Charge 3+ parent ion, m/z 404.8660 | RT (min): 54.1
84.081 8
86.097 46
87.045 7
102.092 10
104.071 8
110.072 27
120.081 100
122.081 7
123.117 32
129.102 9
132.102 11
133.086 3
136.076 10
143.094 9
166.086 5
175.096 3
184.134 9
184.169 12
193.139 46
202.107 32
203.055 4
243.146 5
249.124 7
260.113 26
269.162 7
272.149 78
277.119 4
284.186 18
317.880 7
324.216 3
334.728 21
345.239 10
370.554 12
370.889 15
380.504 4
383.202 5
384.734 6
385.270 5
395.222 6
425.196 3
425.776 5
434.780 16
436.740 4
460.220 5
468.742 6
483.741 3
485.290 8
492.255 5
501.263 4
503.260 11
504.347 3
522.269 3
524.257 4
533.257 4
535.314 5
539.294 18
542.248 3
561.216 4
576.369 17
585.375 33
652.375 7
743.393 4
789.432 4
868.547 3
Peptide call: FEM(ox)HIGVNHL
Est. probability: 0.99
Mods: oxidation on M3 | Chemical formula: C54H81N15O15S | Theoretical neutral mass: 1211.5757 Da | Matched intensity: 34% | Bonds covered: 8 of 9 | Source protein: Retinol dehydrogenase 11 (RDH11, Q8TC12) | Residues: 142-151 | Protein's organism: Homo sapiens | Observed mass: 1211.576 Da | Order not shown by the fragments: G6-V7
Identified fragments:
86.097: L/I immonium
110.072: H immonium
120.081: F immonium
132.102: y1
249.124: a2
269.162: y2
277.119: b2
383.202: y3
395.222: y7^2
436.740: y8-CH4SO^2
460.220: y8-NH3^2
468.742: y8^2
501.263: y9-CH4SO^2
522.269: y5-NH3
524.257: y9-H2O^2
533.257: y9^2
539.294: y5
561.216: b4
652.375: y6
789.432: y7

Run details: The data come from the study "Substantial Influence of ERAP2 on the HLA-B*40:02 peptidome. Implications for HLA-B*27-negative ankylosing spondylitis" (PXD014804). The sample was sourced from Homo sapiens. The sample: strain: HMy2.C1R transfected with HLA-B*40:02; material: B lymphoblastoid cells; extract: HLA class I-bound peptides (W6/32 immunoaffinity, acid elution). Digestion enzyme: none used. Instrument and fragmentation method: Q Exactive, HCD.